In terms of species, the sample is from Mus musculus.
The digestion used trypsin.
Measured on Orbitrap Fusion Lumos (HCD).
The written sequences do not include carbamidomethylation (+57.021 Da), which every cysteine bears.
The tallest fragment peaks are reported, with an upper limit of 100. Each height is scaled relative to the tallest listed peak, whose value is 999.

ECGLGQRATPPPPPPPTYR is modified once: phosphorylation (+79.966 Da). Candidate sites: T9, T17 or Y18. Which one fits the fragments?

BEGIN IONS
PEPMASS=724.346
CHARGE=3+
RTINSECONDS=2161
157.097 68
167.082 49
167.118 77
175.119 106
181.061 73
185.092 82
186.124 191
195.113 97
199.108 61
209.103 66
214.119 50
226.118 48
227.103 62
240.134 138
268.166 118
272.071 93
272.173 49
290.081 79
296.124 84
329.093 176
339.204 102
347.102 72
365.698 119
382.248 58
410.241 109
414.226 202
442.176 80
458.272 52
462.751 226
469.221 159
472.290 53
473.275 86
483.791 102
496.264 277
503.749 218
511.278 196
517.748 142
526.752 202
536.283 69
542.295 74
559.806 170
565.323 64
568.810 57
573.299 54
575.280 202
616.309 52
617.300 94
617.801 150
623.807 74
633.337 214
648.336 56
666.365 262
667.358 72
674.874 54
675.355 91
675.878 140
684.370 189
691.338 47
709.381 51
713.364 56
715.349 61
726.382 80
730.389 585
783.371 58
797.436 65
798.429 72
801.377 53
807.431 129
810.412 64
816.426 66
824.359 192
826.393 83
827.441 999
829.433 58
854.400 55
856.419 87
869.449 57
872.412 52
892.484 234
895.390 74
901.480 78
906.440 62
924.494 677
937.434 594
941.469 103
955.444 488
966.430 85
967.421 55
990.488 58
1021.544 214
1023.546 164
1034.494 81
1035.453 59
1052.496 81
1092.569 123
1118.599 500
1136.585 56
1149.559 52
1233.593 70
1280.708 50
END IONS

Modified at T9: ECGLGQRAT[Phospho]PPPPPPPTYR. y6+ at 730.389, y7+ at 827.441 and y8+ at 924.494 will fit T9 but will not fit T17. y6+ at 730.389, y7+ at 827.441 and y8+ at 924.494 can be matched with the modification on T9, but not with it on Y18.

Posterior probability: 99%
Peak assignments: 167.118 int(PP-CO) | 175.119 y1+ | 195.113 int(PP) | 199.108 int(PT) | 272.071 b2-H2O+ | 290.081 b2+ | 329.093 b3-H2O+ | 347.102 b3+ | 365.698 y6++ | 414.226 y7++ | 442.176 b4-H2O+ | 462.751 y8++ | 511.278 y9++ | 526.752 b10-H3PO4++ | 536.283 y4+ | 559.806 y10++ | 575.280 b11-H3PO4++ | 616.309 y5-NH3+ | 623.807 b12-H3PO4++ | 633.337 y5+ | 713.364 y6-NH3+ | 730.389 y6+ | 807.431 y15-H3PO4++ | 810.412 y7-NH3+ | 827.441 y7+ | 854.400 b8-H2O+ | 856.419 y15++ | 872.412 b8+ | 892.484 y17-H3PO4++ | 924.494 y8+ | 941.469 y17++ | 955.444 b9-H3PO4+ | 1021.544 y9+ | 1052.496 b10-H3PO4+ | 1118.599 y10+ | 1149.559 b11-H3PO4+